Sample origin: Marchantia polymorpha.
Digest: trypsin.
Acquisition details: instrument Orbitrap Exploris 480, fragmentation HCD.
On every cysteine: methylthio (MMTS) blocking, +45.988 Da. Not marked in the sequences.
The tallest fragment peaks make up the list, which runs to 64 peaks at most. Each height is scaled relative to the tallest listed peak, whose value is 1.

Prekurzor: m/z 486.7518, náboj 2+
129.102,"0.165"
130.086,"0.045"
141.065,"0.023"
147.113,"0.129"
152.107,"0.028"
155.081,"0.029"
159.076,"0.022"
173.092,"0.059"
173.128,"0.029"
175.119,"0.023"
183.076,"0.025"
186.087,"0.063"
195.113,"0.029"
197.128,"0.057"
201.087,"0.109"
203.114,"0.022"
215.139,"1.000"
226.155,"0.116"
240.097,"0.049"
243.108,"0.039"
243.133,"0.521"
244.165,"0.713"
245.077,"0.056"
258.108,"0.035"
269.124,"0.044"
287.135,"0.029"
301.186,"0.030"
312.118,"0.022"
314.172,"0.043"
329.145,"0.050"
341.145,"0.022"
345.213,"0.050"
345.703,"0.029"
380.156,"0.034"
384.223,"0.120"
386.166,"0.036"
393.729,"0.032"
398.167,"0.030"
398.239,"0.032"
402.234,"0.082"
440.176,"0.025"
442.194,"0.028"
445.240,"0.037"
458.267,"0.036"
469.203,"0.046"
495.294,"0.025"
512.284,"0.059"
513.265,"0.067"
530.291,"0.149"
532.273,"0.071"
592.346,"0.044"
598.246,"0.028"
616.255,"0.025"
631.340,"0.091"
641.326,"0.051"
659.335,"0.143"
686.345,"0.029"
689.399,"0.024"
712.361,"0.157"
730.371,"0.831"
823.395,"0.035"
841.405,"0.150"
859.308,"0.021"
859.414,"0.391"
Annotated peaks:
147.113	y1 +K
244.165	y2 +P
345.213	y3 +T
402.234	y4 +G
530.291	y5 +Q
659.335	y6 +E
730.371	y7 +A
859.414	y8 +E
243.133	b2 +LE
314.172	b3 +A
129.102	y1-H2O
130.086	y1-NH3
226.155	y2-H2O
384.223	y4-H2O
512.284	y5-H2O
513.265	y5-NH3
641.326	y6-H2O
712.361	y7-H2O
841.405	y8-H2O
215.139	a2
141.065	int. GT-H2O
159.076	int. GT
173.092	int. EA-CO
183.076	int. EA-H2O
201.087	int. EA
240.097	int. EQ-H2O
258.108	int. EQ
269.124	int. QGT-H2O
287.135	int. QGT
329.145	int. AEQ
386.166	int. AEQG
Matches:
  LEAEQGTPK (near certain)
PTMs: none | Elemental formula: C41H69N11O16 | Theoretical neutral mass: 971.4924 Da | Precursor error: -3.4 ppm | Explained intensity: 82% | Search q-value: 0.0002 | Residues the ladder does not order: none
Probable co-eluting peptide: AGGGVVSGPSGK, charge 2, m/z 486.76; its peaks: b3 186.087, b4 243.108, y5 445.240, y6 532.273, y7 631.340